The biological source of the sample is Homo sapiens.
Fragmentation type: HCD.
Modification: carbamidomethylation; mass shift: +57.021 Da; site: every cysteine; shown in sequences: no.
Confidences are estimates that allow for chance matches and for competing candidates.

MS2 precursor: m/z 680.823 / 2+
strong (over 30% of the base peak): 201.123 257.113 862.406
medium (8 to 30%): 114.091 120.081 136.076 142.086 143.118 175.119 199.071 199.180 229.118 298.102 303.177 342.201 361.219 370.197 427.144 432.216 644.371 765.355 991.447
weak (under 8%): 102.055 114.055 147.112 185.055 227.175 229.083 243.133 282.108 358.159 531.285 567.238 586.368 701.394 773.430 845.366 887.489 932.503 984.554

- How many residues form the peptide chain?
  12 amino acid residues.

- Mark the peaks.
  175.12 (y1), 361.22 (y3), 765.36 (y7), 862.41 (y8), 991.45 (y9), 142.09 (b1), 257.11 (b2), 370.20 (b3), 114.09 (a1), 229.12 (a2), 342.20 (a3), 243.13 (LE internal), 358.16 (DLE internal), 102.06 (Imm-E)

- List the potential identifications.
  [Acetyl]-VDLEPGTMDSVR (confidence 0.99)

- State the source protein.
  Tubulin beta-3 chain (TUBB3, Q13509), residues 66 to 77 (other genes whose proteins hold it: 7).